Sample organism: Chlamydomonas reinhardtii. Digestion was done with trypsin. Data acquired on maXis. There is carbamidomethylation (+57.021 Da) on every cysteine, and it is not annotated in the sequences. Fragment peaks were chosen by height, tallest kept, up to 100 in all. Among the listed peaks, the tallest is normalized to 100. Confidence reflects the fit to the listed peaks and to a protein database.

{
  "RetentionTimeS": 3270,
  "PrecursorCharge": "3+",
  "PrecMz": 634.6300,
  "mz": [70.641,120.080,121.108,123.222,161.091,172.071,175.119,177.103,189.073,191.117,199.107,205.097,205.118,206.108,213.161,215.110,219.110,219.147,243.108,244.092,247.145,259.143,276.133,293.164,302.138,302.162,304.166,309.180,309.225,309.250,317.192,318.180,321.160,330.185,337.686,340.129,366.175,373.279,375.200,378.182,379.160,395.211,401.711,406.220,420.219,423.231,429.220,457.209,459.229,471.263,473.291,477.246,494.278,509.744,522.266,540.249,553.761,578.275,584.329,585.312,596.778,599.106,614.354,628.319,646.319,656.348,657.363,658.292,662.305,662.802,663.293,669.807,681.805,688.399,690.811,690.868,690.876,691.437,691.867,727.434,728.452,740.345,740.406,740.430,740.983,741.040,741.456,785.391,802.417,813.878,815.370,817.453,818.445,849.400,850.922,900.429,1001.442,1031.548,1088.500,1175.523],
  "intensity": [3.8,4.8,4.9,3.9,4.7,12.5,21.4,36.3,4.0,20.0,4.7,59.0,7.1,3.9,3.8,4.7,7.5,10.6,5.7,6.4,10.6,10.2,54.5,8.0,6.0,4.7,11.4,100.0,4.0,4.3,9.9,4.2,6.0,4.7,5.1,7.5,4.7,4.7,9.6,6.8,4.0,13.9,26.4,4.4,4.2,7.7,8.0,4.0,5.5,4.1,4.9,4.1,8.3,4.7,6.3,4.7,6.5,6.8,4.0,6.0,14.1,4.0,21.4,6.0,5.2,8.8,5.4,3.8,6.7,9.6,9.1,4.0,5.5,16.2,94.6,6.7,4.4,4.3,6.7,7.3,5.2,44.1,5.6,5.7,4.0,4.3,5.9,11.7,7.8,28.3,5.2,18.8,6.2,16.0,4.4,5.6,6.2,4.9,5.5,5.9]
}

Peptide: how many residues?
It has 18 residues.

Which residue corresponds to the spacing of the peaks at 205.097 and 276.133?
That is a gap of 71.036, so it matches alanine (A) (residue mass 71.037).

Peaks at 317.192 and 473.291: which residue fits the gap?
Delta = 156.099; match: arginine (R) (residue mass 156.101).

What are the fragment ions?
175.12,y1
317.19,y3
473.29,y4
802.42,y7
401.71,y7++
459.23,y8++
509.74,y9++
596.78,y11++
662.31,y12++
690.81,y13++
740.35,y14++
813.88,y15++
849.40,y16++
205.10,b2
276.13,b3
522.27,b5
584.33,y5-H2O
585.31,y5-NH3
293.16,y5-NH3++
656.35,y6-NH3
785.39,y7-NH3
900.43,y8-NH3
1088.50,y10-NH3
1175.52,y11-NH3
681.81,y13-H2O++
177.10,a2
494.28,a5
191.12,int. FA-CO
219.11,int. FA
219.15,int. FV-CO
247.15,int. FV
304.17,int. FVG
318.18,int. AFV
375.20,int. AFVG
120.08,imm(F)
662.80,y12++ M+1

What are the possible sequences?
GFAFVGMSSTDEAERAAR
Chance of being right: 99%

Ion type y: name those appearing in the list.
y1, y3, y4, y7, y8, y9, y11, y12, y13, y14, y15 and y16.

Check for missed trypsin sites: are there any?
Count: 1. Location: after R15.

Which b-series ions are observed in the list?
b2, b3 and b5.

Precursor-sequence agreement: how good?
Computed m/z 634.6319, giving -2.9 ppm error.